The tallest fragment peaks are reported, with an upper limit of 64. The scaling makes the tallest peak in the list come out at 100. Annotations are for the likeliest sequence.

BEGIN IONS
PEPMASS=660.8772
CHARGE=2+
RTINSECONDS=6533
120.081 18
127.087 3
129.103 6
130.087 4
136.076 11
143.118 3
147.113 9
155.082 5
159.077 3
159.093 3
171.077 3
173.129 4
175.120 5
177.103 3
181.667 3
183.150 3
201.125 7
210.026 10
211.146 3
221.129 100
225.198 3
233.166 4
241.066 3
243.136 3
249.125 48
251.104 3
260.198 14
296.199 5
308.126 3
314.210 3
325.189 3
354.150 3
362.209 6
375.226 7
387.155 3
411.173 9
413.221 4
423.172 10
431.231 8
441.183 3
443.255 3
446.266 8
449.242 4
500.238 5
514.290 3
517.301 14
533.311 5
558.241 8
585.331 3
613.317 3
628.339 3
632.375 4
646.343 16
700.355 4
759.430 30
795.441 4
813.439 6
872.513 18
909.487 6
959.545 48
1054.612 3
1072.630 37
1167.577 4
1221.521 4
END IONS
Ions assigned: 147.113: y1 | 260.198: y2 | 375.226: y3 | 446.266: y4 | 517.301: y5 | 646.343: y6 | 759.430: y7 | 872.513: y8 | 959.545: y9 | 1072.630: y10 | 249.125: b2 | 362.209: b3 | 449.242: b4 | 129.103: y1-H2O | 130.087: y1-NH3 | 628.339: y6-H2O | 1054.612: y10-H2O | 431.231: b4-H2O | 221.129: a2 | 173.129: int(LS-CO) | 201.125: int(LS) | 243.136: int(LE) | 296.199: int(LSL-H2O) | 314.210: int(LSL) | 387.155: int(EAAD) | 443.255: int(SLLE) | 120.081: immonium F
Call: TFLSLLEAADLK (0.99)
PTMs: none; Monoisotopic mass: 1319.7337 Da; Mass error: +4.7 ppm; Explained intensity: 73%; Source protein: Periostin (POSTN, Q15063); Position in protein: 511-522; Neutral mass: 1319.740 Da; Stretches of unproven order: T1-F2

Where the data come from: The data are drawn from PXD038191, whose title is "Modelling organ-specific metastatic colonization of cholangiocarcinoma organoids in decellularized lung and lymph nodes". Taxon: Homo sapiens. Sample conditions: material: decellularized lung tissue. Digestion protease: trypsin. The fragmentation method was HCD, and the measurements were made on Orbitrap Fusion Lumos.